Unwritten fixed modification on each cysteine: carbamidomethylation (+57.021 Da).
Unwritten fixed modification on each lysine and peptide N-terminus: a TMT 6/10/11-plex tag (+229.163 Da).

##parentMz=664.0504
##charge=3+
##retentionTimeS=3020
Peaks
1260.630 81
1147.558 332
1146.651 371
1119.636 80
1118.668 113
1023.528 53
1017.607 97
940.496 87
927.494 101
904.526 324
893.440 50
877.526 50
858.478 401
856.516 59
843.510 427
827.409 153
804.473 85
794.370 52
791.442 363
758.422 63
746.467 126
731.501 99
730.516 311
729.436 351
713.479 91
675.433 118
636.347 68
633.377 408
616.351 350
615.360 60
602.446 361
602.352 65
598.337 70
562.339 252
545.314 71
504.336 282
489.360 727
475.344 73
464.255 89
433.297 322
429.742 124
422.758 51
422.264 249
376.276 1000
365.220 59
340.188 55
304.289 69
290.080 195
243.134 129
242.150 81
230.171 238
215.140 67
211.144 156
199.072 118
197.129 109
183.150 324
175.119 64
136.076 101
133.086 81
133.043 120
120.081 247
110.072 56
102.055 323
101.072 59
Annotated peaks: y(1) 376.276, y(2) 489.360, y(3) 602.446, b(3) 545.314, b(4) 616.351, b(5) 729.436, b(6) 858.478, b(8) 1147.558, b(9) 1260.630, y(4)-NH3 713.479, y(11)-NH3 2+ 758.422, b(4)-H2O 598.337, immonium Q 101.072, immonium E 102.055, immonium C(cam) 133.043, intact tag 230.171
Assignment: EVSALECEIQLLK 0.99
Modifications: only the fixed ones; Molecular formula: C82[13C]8H154N18[15N]2O27S; Theoretical neutral mass: 1989.1222 Da; Precursor error: +3.6 ppm; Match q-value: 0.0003; From protein: mitogen-activated protein kinase kinase kinase (Map3k3, A6HK01); Organism: Rattus norvegicus; Measured neutral mass: 1989.129 Da; Stretches of unproven order: E1-S3, C7-E8

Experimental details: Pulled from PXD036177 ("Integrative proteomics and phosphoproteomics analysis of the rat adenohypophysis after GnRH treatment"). In terms of species, the sample is from Rattus norvegicus. Conditions of this sample: material: adenohypophysis; multiplexed conditions: negative control and GnRH (gonadorelin) treated. Digestion protease: trypsin. These are HCD spectra acquired on Q Exactive HF.